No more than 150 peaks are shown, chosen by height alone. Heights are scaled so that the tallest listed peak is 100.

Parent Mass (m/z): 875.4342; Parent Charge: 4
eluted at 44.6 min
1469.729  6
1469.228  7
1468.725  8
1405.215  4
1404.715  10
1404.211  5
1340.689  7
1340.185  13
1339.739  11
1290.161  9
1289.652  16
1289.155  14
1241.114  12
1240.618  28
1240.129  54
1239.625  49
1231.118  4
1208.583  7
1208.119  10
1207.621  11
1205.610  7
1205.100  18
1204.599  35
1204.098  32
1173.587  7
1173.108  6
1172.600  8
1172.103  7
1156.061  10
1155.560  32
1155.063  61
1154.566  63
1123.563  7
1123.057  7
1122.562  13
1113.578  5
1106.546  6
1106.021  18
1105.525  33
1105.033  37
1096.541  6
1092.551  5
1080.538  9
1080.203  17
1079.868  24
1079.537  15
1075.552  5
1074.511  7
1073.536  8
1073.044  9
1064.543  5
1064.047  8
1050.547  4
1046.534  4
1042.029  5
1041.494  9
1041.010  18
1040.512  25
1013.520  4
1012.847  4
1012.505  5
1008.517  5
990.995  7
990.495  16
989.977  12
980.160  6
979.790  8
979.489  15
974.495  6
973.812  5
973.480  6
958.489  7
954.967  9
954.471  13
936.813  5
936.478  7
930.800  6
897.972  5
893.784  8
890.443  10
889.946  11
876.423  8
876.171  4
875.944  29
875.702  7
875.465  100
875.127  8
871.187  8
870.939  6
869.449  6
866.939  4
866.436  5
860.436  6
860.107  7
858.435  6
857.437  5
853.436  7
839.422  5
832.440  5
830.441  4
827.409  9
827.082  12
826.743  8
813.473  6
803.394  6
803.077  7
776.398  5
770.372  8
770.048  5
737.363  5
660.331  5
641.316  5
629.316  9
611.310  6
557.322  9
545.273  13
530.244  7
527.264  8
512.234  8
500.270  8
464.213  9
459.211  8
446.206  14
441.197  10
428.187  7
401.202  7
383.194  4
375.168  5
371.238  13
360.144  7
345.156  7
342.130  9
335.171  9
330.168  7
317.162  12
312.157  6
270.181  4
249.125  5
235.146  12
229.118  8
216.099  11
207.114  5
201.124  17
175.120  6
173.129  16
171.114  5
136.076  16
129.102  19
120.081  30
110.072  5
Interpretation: AGSFTVEETVAVVETAEGEKEIM[Oxidation]MMQKWPVR (moderate); alternatively AGSFTVEETVAVVETAEGEKEIMM[Oxidation]MQKWPVR (very weak); alternatively AGSFTVEETVAVVETAEGEKEIMMM[Oxidation]QKWPVR (very weak)
Observed mass: 3497.708 Da
Marked peaks (best match):
| m/z | ion |
|---|---|
| 120.08 | imm. F |
| 171.11 | int. VA |
| 173.13 | int. TV-CO |
| 175.12 | y1 |
| 201.12 | int. TV |
| 216.10 | b3 |
| 229.12 | int. VE |
| 249.13 | int. FT |
| 270.18 | int. VAV |
| 312.16 | int. TVE-H2O |
| 330.17 | int. TVE |
| 342.13 | int. EET-H2O |
| 345.16 | b4-H2O |
| 360.14 | int. EET |
| 371.24 | y3 |
| 446.21 | b5-H2O |
| 459.21 | int. TVEE |
| 464.21 | b5 |
| 545.27 | b6-H2O |
| 557.32 | y4 |
| 660.33 | y16+++ |
| 770.05 | y19+++ |
| 803.08 | y20+++ |
| 813.47 | y6 |
| 826.74 | y21+++ |
| 827.08 | y21+++ isotope |
| 870.94 | parent-H2O++++ |
| 871.19 | parent-NH3++++ |
| 889.95 | y14++ |
| 890.44 | y14++ isotope |
| 936.48 | y24+++ |
| 936.81 | y24+++ isotope |
| 954.47 | y15++ |
| 954.97 | y15++ isotope |
| 979.49 | y25+++ |
| 989.98 | y16++ |
| 1008.52 | y17-CH4SO++ |
| 1012.51 | y26+++ |
| 1012.85 | y26+++ isotope |
| 1040.51 | y17++ |
| 1041.01 | y17++ isotope |
| 1074.51 | b11-H2O |
| 1075.55 | y8 |
| 1096.54 | y18-NH3++ |
| 1105.03 | y18++ |
| 1122.56 | y19-CH4SO++ |
| 1123.06 | y19-CH4SO++ isotope |
| 1123.56 | y19-CH4SO++ 2nd isotope |
| 1154.57 | y19++ |
| 1155.06 | y19++ isotope |
| 1155.56 | y19++ 2nd isotope |
| 1156.06 | y19++ 3rd isotope |
| 1172.10 | y20-CH4SO++ |
| 1172.60 | y20-CH4SO++ isotope |
| 1173.11 | y20-CH4SO++ 2nd isotope |
| 1173.59 | b12-H2O |
| 1204.10 | y20++ |
| 1204.60 | y20++ isotope |
| 1205.10 | y20++ 2nd isotope |
| 1205.61 | y20++ 3rd isotope |
| 1207.62 | y21-CH4SO++ |
| 1208.12 | y21-CH4SO++ isotope |
| 1239.63 | y21++ |
| 1240.13 | y21++ isotope |
| 1289.16 | y22++ |
| 1289.65 | y22++ isotope |
| 1290.16 | y22++ 2nd isotope |
| 1404.21 | y24++ |
| 1404.72 | y24++ isotope |
| 1405.22 | y24++ 2nd isotope |
| 1468.73 | y25++ |
| 1469.23 | y25++ isotope |
| 1469.73 | y25++ 2nd isotope |

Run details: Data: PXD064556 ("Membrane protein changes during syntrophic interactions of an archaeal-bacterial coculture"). The study covers Nitratidesulfovibrio vulgaris str. Hildenborough and Methanococcus maripaludis S2. The sample: treatment: monoculture; material: whole cells; medium: CCMA medium, anaerobic, 37 °C; time: stationary phase. Protease used: trypsin. Acquired on Orbitrap Exploris 480 with HCD.